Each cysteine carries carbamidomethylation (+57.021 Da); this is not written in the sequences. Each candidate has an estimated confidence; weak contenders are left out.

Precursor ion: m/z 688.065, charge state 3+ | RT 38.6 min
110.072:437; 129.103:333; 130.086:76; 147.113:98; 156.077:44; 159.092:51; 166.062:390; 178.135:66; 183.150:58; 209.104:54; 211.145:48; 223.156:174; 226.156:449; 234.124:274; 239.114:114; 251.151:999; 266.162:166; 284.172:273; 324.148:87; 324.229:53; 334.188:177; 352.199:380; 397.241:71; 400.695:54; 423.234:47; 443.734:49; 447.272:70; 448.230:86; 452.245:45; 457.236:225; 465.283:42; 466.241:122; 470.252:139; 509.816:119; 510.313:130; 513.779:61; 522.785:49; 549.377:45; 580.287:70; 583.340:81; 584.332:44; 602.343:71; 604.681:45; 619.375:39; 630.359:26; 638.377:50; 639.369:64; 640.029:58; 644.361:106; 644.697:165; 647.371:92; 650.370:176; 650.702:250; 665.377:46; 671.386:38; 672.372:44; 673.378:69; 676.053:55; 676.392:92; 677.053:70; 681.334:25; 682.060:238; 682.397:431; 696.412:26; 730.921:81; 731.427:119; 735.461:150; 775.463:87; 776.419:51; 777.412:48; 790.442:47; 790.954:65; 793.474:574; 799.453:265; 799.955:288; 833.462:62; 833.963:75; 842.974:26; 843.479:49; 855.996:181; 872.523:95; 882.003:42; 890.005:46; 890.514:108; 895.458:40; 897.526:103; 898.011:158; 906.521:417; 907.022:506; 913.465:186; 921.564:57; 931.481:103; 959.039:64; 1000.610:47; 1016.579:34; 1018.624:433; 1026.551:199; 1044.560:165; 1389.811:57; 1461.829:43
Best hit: IHTIHANGSLPKPILWHK, confident
Mods: none
Backbone bonds with an ion: 15 of 17
From protein: Ethanolamine kinase 2 (ETNK2, Q9NVF9)
Position in protein: 182-199
Taxon: Homo sapiens
Order not fixed by the main ion series: G8-S9, P13-I14
Marked peaks: [(110.072, "immonium H"), (129.103, "y1-H2O"), (130.086, "y1-NH3"), (147.113, "y1"), (159.092, "immonium W"), (183.150, "internal LP-CO"), (209.104, "internal HA"), (211.145, "internal LP"), (223.156, "a2"), (226.156, "internal PK"), (239.114, "internal HT"), (251.151, "b2"), (266.162, "y2-H2O"), (284.172, "y2"), (324.148, "internal WH"), (324.229, "internal PIL"), (334.188, "b3-H2O"), (352.199, "b3"), (397.241, "y6 2+"), (423.234, "internal TIHA"), (447.272, "b4-H2O"), (452.245, "y3-H2O"), (457.236, "b9-H2O 2+"), (465.283, "b4"), (466.241, "b9 2+"), (470.252, "y3"), (509.816, "y8 2+"), (510.313, "y8 2+ 13C"), (513.779, "b10-H2O 2+"), (522.785, "b10 2+"), (549.377, "internal PKPIL"), (583.340, "y4"), (584.332, "b5-H2O"), (602.343, "b5"), (604.681, "y16 3+"), (638.377, "y11 2+"), (647.371, "internal PILWH"), (650.370, "y17 3+"), (650.702, "y17 3+ 13C"), (673.378, "b6"), (682.060, "precursor-H2O 3+"), (682.397, "precursor-H2O 3+ 13C"), (730.921, "y13 2+"), (731.427, "b14-H2O 2+"), (735.461, "internal PKPILW"), (790.442, "y14-H2O 2+"), (793.474, "y6"), (799.453, "y14 2+"), (799.955, "y14 2+ 13C"), (855.996, "y15 2+"), (890.005, "b16 2+"), (898.011, "y16-NH3 2+"), (906.521, "y16 2+"), (907.022, "y16 2+ 13C"), (913.465, "b9-H2O"), (921.564, "y7"), (931.481, "b9"), (1018.624, "y8"), (1026.551, "b10-H2O"), (1044.560, "b10"), (1389.811, "y12"), (1461.829, "b14-H2O")]

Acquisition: Organism(s): Homo sapiens. Digested with trypsin. Ion dissociation was performed by HCD.